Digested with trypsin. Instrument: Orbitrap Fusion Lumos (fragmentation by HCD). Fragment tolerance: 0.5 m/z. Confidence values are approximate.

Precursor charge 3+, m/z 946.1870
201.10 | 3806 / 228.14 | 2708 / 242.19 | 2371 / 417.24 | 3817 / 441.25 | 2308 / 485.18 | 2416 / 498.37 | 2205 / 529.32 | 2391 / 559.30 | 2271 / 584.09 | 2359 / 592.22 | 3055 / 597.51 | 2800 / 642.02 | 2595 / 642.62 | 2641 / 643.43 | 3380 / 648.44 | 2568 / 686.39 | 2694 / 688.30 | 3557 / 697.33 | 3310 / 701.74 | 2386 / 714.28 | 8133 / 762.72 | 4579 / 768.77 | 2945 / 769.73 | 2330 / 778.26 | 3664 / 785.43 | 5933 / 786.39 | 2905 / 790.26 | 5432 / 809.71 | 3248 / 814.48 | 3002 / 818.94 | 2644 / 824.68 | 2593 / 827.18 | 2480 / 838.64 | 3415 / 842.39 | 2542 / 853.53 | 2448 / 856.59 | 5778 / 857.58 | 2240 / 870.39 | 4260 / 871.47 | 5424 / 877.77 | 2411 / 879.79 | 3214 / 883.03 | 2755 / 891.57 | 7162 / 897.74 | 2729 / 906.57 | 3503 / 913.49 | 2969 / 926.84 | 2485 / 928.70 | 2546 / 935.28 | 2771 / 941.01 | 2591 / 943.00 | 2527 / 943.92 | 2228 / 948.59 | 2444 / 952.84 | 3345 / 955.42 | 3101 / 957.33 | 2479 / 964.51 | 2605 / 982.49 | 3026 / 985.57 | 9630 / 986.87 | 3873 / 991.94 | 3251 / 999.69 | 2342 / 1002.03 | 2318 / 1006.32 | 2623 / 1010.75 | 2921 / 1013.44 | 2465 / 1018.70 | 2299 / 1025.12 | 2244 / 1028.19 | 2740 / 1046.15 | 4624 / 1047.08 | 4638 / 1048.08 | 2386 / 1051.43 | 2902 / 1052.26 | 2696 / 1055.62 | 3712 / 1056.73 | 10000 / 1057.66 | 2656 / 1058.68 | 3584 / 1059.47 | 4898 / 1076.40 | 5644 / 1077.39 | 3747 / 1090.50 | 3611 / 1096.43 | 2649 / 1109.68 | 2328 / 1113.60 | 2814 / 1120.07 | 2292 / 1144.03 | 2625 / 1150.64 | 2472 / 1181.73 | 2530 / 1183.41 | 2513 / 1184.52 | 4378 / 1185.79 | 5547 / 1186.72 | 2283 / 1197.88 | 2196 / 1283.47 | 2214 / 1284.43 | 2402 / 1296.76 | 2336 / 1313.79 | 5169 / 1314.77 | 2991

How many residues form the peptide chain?
It contains 26 residues.

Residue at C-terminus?
Arginine (R).

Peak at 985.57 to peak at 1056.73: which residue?
Subtraction gives 71.16, which matches the residue mass of alanine (A) (71.04).

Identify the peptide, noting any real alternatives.
- SLEEQVKQLQVQIQEAEAAALLGGKR - 0.99

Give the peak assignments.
{"417.24": "y4+", "643.43": "y6+", "785.43": "y8+", "856.59": "y9+", "985.57": "y10+", "1056.73": "y11+", "1185.79": "y12+", "1313.79": "y13+", "778.26": "y15++", "1076.40": "y20++", "879.79": "y24+++", "201.10": "b2+", "686.39": "b6+", "814.48": "b7+", "1055.62": "b9+", "642.02": "b11++", "762.72": "b13++", "926.84": "b16++", "441.25": "b4-H2O+", "559.30": "a5+", "714.28": "y14++ or y7+", "786.39": "y8+ M+1", "857.58": "y9+ M+1", "1057.66": "y11+ M+1", "1186.72": "y12+ M+1", "1314.77": "y13+ M+1"}

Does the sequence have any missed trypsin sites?
2 missed, following K7 and K25.

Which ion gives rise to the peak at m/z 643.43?
The peak at m/z 643.43 belongs to y6+, i.e. the last 6 residues (LLGGKR), charge 1+.